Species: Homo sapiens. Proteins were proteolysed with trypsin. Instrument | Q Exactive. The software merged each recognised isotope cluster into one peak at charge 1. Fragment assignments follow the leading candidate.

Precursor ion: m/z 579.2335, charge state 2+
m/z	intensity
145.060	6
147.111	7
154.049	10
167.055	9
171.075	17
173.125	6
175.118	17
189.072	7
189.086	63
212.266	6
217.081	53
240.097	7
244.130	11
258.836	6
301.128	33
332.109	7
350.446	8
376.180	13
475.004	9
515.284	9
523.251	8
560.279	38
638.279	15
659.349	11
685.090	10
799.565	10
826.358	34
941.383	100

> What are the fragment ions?
147.11  y1
376.18  y3
523.25  y4
638.28  y5
826.36  y7
941.38  y8
217.08  b2
332.11  b3
244.13  y2-H2O
189.09  a2

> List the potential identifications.
1. SEDSTDFNDK | 99%

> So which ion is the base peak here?
The peak at m/z 941.383 is y8: the last 8 residues (DSTDFNDK), charge 1+.

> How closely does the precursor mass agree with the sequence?
The theoretical m/z is 579.2333, which gives an error of +0.4 ppm.

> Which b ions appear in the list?
b2 and b3.